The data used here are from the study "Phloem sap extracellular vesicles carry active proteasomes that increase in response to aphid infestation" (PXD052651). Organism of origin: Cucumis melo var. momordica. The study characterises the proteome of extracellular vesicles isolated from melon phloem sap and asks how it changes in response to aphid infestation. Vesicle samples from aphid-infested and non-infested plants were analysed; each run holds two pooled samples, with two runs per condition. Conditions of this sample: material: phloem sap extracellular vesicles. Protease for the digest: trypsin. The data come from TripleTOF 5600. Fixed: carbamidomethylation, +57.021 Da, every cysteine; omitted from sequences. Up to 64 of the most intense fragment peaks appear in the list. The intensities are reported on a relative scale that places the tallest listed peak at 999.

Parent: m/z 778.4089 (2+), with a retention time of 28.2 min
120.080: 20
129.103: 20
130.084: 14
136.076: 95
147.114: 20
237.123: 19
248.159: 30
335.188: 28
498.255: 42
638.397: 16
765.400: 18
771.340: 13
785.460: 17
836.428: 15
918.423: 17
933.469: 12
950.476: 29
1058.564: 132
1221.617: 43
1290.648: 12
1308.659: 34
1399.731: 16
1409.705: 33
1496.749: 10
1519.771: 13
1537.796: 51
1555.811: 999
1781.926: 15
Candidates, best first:
1) RPALTVFGTDYSTK	0.99
Formula: C70H110N18O22
Observed mass: 1554.803 Da
Annotation:
120.080  imm(F)
129.103  y1-H2O
136.076  imm(Y)
147.114  y1
248.159  y2
335.188  y3
498.255  y4
638.397  b6
771.340  y7
785.460  b7
918.423  y8
1058.564  b10
1221.617  b11
1290.648  b12-H2O
1308.659  b12
1399.731  y13
1409.705  b13
1555.811  precursor